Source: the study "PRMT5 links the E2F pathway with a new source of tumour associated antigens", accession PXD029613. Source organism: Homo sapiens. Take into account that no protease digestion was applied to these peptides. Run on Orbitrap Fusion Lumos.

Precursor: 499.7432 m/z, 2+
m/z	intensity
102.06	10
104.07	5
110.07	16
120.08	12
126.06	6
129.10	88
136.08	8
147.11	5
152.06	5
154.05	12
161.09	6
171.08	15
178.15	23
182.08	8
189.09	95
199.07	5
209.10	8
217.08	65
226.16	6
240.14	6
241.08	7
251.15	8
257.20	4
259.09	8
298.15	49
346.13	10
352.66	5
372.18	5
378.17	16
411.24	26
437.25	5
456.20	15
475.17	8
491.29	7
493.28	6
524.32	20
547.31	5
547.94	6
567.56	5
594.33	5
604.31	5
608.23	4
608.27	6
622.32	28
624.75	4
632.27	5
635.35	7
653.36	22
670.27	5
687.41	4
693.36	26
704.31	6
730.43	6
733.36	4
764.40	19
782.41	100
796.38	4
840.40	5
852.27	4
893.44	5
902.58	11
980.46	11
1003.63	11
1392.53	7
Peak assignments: 161.09 y2, 298.15 y3, 411.24 y4, 524.32 y5, 653.36 y6, 782.41 y7, 217.08 b2, 346.13 b3, 475.17 b4, 635.35 y6-H2O, 764.40 y7-H2O, 893.44 y8-H2O, 199.07 b2-H2O, 189.09 a2, 209.10 int HA, 241.08 int EE-H2O, 251.15 int LH, 259.09 int EE, 372.18 int EEI, 493.28 int EILH, 102.06 imm. E, 110.07 imm. H
Rank 1: SEEEILHAA
Estimated probability: 0.99
Modified residues: none; Chemical formula: C42H67N11O17; Calculated monoisotopic mass: 997.4716 Da; Cleavages seen: 6 of 8; Measured neutral mass: 997.472 Da